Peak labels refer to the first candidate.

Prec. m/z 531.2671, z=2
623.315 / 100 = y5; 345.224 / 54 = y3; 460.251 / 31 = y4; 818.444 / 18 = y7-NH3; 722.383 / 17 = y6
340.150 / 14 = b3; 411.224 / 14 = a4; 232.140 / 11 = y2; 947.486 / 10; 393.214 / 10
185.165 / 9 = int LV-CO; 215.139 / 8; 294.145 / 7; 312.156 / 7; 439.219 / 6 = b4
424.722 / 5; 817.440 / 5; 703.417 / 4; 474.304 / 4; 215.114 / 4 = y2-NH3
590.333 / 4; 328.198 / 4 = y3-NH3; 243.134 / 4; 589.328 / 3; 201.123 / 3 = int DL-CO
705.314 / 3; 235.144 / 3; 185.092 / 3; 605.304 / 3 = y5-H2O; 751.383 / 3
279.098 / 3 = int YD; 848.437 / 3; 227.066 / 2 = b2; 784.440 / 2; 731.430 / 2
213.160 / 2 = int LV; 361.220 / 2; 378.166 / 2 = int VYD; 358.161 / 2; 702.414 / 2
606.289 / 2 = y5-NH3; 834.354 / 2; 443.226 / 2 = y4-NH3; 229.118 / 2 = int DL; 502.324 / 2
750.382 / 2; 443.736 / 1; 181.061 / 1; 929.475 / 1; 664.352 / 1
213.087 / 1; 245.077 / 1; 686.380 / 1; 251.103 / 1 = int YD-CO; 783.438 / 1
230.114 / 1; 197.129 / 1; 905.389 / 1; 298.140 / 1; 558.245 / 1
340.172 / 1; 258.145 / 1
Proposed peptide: (-18.01)-EDLVYDLGR (70%); or something unlisted (30%)

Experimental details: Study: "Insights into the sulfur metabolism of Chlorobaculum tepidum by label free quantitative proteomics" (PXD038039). Species of origin: Chlorobaculum tepidum TLS. The sample: material: whole cell lysate; time: 20 hours post incubation. Proteolysis: trypsin. Tandem mass spectra were obtained by HCD.